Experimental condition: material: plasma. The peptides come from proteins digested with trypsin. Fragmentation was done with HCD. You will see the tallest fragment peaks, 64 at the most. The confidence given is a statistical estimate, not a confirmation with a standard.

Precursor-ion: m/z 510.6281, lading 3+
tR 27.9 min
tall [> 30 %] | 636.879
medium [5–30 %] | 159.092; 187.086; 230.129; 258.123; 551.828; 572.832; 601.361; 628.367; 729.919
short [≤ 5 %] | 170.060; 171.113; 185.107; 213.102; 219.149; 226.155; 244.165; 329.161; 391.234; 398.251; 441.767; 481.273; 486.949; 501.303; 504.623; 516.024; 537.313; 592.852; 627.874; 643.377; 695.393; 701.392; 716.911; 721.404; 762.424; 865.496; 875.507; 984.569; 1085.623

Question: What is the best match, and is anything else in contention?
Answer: AWAVARLSQRFPK 99%

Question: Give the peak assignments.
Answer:
ion	m/z
y2	244.165
y3	391.234
y6	762.424
y7	875.507
y9++	551.828
y10++	601.361
y11++	636.879
y12++	729.919
y12+++	486.949
b2	258.123
b3	329.161
y2-H2O	226.155
y9-NH3	1085.623
y10-NH3++	592.852
y11-H2O++	627.874
y11-NH3++	628.367
y12-NH3++	721.404
a2	230.129
precursor-H2O+++	504.623
AV internal	171.113
AVAR internal	398.251
imm. W	159.092